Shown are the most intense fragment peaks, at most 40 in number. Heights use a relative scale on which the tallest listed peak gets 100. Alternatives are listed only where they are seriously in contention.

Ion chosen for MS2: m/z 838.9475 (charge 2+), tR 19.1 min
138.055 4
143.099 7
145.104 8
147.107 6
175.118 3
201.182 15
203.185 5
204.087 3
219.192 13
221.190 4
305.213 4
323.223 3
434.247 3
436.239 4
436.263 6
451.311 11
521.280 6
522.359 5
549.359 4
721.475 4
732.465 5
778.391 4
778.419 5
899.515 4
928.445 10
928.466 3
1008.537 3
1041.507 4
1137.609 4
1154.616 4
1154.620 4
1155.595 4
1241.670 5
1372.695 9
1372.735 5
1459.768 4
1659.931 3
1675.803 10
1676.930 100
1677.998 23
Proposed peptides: {"[+304.2054]-MLNDETFAK[+304.2054]": "90%"}
Modified residues: an iTRAQ 8-plex tag on the N-terminus and an iTRAQ 8-plex tag on K9 | Bonds covered: 4 of 8 | Precursor neutral mass: 1675.880 Da
Fragment annotation:
451.31	y1
522.36	y2
899.52	y5
1241.67	y8
778.42	b4
305.21	tag ion

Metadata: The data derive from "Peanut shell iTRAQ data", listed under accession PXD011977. Biological source: Arachis hypogaea. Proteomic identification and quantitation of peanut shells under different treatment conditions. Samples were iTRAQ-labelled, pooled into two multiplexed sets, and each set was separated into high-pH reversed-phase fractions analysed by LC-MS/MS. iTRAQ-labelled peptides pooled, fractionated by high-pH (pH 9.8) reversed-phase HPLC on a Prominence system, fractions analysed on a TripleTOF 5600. For digestion, trypsin was used. Which instrument? TripleTOF 5600.